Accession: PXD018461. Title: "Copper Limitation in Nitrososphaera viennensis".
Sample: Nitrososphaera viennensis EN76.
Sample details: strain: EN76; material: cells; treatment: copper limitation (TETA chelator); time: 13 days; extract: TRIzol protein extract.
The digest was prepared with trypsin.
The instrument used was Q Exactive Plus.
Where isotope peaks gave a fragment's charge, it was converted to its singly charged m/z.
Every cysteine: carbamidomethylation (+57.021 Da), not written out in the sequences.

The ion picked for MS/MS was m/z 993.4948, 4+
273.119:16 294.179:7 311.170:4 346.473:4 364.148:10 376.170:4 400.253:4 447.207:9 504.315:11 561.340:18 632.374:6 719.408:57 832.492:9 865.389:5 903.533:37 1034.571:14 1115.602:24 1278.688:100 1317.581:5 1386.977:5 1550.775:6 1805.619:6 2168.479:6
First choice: ITNVTTIRDTPSGDCDVVSFELSGQPFMAISAGPLFK, 90%
PTMs: only the fixed ones; Taxon: Nitrososphaera viennensis; Order taken from the database: I1-T10, P11-L22, S23-Q25, P26-F27, P34-L35, F36-K37
Matched peaks: 294.179 (y2), 504.315 (y4), 561.340 (y5), 632.374 (y6), 719.408 (y7), 832.492 (y8), 903.533 (y9), 1034.571 (y10), 1278.688 (y12), 1550.775 (y15), 1115.602 (b10), 311.170 (b3-H2O), 865.389 (b16-NH3(2+)), 273.119 (int. SGQ), 364.148 (int. SFE), 376.170 (int. PFM), 447.207 (int. PFMA)